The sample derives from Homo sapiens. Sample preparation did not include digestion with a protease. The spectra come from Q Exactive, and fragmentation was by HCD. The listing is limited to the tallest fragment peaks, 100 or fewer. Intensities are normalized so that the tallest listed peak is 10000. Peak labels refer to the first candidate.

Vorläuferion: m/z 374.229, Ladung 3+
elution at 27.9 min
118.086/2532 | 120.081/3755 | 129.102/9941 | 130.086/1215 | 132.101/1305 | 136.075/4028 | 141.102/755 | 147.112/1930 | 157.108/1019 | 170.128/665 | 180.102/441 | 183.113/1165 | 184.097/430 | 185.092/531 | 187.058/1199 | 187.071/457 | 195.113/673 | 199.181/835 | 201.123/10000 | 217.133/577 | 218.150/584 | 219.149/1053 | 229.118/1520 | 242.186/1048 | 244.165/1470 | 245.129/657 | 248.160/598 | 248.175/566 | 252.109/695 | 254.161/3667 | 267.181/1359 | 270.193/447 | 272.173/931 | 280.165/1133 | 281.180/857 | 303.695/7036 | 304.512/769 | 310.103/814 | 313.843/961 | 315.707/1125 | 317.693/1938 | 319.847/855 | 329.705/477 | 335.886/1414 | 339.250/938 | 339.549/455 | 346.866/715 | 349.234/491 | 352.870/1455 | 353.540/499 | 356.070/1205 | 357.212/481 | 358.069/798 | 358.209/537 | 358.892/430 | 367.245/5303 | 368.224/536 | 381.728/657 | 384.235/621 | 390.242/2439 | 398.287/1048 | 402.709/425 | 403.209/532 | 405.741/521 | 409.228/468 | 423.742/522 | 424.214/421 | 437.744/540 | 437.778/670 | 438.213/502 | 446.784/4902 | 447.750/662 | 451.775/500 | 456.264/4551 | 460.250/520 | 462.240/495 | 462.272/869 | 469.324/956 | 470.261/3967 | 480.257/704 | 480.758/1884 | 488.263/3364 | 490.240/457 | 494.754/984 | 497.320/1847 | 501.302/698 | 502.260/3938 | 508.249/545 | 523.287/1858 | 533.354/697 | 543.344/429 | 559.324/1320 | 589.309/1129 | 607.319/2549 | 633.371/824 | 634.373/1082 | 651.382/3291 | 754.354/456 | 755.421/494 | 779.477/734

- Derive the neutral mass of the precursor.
  1119.665 Da = 3 × (m/z − 1.00728).

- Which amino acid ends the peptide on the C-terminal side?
  Lysine, i.e. K.

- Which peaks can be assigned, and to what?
  * 147.112 = y1+
* 248.160 = y2+
* 523.287 = y4+
* 651.382 = y5+
* 779.477 = y6+
* 390.242 = y6++
* 446.784 = y7++
* 335.886 = y8+++
* 229.118 = b2+
* 129.102 = y1-H2O+
* 130.086 = y1-NH3+
* 358.209 = y3-H2O+
* 180.102 = y3-NH3++
* 633.371 = y5-H2O+
* 381.728 = y6-NH3++
* 437.778 = y7-H2O++
* 201.123 = a2+
* 368.224 = p-H2O+++
* 120.081 = immonium F

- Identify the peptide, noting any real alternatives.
  1. DLLKKFQTK	high, 99%
Another precursor seems to contribute: RPIM[+15.9949]FRGEV (3+), giving y1+ 118.086, b2+ 254.161, b3+ 367.245, y4+ 460.250, y5+ 607.319, y6+ 754.354